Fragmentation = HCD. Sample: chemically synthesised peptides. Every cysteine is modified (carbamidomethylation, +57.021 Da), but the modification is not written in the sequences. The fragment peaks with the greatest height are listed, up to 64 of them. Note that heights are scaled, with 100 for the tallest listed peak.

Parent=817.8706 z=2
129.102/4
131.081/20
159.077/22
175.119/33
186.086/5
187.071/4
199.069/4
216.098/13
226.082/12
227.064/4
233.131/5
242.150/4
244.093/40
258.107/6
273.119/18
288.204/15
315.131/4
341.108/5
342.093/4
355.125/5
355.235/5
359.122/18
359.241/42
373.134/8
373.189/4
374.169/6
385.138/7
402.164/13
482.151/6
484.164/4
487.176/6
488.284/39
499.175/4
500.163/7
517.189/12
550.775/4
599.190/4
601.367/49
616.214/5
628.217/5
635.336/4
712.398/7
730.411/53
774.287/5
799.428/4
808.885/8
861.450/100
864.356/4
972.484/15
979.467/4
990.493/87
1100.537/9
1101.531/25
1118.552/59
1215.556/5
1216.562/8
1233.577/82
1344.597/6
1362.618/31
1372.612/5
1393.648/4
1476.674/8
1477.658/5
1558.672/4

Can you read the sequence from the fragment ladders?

The precursor ion (m/z 817.8706, charge 2+) has a neutral mass of 1633.727 Da.

y series, read from the C-terminus, beginning at water plus a proton (19.018):
y1 175.119: +156.101 = R
y2 288.204: +113.085 = L/I
y3 359.241: +71.037 = A
y4 488.284: +129.043 = E
y5 601.367: +113.083 = L/I
y6 730.411: +129.044 = E
y7 861.450: +131.039 = M
y8 990.493: +129.043 = E
y9 1118.552: +128.059 = Q
y10 1233.577: +115.025 = D
y11 1362.618: +129.041 = E
y12 1476.674: +114.056 = N
From: last y ion; to: whole peptide (MH+); difference: 158.06 = a mass that would fit A + S, or G + T

b series from the N-terminal end, starting value H+ (1.007):
b2 159.077: +158.070 = a mass that would fit A + S, or G + T
b3 273.119: +114.042 = N
b4 402.164: +129.045 = E
b5 517.189: +115.025 = D
b7 774.287: +257.098 = a mass that would fit A + W, or C(+57.02) + P, or E + Q

That gives [158.070 Da]NEDQEMELEALR; these steps do not settle the rest. Leu and Ile weigh the same, so both are written L.

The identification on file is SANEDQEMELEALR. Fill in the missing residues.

158.070 Da is SA, whose residues add up to 158.069.
Whole peptide: calculated 1633.725 Da, measured 1633.727.

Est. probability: 99%
Peak identities: 131.08 -> a2 | 159.08 -> b2 | 175.12 -> y1 | 186.09 -> internal AN | 216.10 -> internal NE-CO | 226.08 -> internal NE-H2O | 244.09 -> internal NE | 258.11 -> internal QE | 273.12 -> b3 | 288.20 -> y2 | 315.13 -> internal ANE | 341.11 -> internal NED-H2O | 355.13 -> internal EDQ-H2O | 359.12 -> internal NED | 359.24 -> y3 | 373.13 -> internal EDQ | 374.17 -> a4 | 385.14 -> b4-NH3 | 402.16 -> b4 | 487.18 -> internal NEDQ | 488.28 -> y4 | 499.18 -> b5-H2O | 500.16 -> b5-NH3 | 517.19 -> b5 | 550.78 -> y9-H2O²⁺ | 601.37 -> y5 | 628.22 -> b6-NH3 | 712.40 -> y6-H2O | 730.41 -> y6 | 774.29 -> b7 | 861.45 -> y7 | 972.48 -> y8-H2O | 990.49 -> y8 | 1100.54 -> y9-H2O | 1101.53 -> y9-NH3 | 1118.55 -> y9 | 1216.56 -> y10-NH3 | 1233.58 -> y10 | 1362.62 -> y11 | 1476.67 -> y12